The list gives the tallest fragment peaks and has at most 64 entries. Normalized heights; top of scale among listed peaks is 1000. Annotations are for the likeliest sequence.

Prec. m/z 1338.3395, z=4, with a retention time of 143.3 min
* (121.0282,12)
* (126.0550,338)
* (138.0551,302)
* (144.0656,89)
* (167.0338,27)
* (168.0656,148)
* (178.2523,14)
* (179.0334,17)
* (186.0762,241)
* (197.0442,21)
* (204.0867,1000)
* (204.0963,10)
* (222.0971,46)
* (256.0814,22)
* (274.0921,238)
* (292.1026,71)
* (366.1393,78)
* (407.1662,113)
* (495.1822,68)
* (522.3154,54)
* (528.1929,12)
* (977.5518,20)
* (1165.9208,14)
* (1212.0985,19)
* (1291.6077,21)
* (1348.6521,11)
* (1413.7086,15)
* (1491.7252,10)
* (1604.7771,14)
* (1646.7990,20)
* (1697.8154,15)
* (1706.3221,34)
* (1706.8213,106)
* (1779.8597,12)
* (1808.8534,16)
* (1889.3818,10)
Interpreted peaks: no ion series assigned
Best hit: unknown
Precursor neutral mass: 5349.329 Da

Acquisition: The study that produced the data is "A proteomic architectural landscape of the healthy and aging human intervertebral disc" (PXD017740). The sample analysed here came from Homo sapiens. Experimental condition: material: intervertebral disc; extract: 4M guanidine hydrochloride extract, tryptic peptides; fraction: high pH reversed-phase fraction 2. Proteolysis: trypsin. Which instrument and fragmentation? Orbitrap Fusion Lumos and HCD.